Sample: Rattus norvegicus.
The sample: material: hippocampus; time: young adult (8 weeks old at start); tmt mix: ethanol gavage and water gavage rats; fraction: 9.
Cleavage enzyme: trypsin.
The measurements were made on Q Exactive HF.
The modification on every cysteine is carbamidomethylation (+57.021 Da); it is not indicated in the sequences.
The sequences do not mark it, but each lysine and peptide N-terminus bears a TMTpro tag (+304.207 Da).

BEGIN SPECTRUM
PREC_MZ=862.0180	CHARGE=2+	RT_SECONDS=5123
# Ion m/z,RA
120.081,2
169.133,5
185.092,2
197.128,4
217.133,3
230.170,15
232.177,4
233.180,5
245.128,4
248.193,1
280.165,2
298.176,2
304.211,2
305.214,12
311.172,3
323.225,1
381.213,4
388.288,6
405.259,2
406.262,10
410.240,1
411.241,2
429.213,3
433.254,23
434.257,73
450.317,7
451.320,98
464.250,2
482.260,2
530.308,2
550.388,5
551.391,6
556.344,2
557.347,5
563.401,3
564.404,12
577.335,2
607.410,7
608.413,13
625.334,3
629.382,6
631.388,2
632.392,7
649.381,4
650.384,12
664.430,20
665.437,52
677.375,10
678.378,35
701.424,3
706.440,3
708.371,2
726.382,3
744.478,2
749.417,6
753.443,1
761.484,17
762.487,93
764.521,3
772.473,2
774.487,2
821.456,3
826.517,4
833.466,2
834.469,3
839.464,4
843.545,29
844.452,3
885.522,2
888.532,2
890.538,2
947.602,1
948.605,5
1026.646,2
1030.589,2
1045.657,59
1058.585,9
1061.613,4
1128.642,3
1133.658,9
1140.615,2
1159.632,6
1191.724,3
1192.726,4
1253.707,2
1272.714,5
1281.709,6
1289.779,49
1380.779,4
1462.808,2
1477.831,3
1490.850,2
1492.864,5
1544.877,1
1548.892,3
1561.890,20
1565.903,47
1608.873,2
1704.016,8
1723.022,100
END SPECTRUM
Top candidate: EPFPSPVTIK (almost certain, 99%)
Bonds covered: 8 of 9 | Protein match: Voltage-dependent calcium channel subunit alpha-2/delta-1 (Cacna2d1, P54290) | Location: 25-34 | Protein's organism: Rattus norvegicus
Peak identities: 120.08 -> F immonium, 280.17 -> internal PVT-18, 298.18 -> internal PVT, 305.21 -> intact tag, 381.21 -> internal PSPV, 406.26 -> a1, 429.21 -> internal PFPS, 434.26 -> b1, 451.32 -> y1, 482.26 -> internal PSPVT, 564.40 -> y2, 625.33 -> internal PFPSPV, 650.38 -> a3, 678.38 -> b3, 764.52 -> y4, 844.45 -> b5-18, 948.61 -> y6, 1030.59 -> a7, 1045.66 -> y7, 1058.59 -> b7, 1159.63 -> b8, 1192.73 -> y8, 1272.71 -> b9, 1289.78 -> y9, 1723.02 -> prec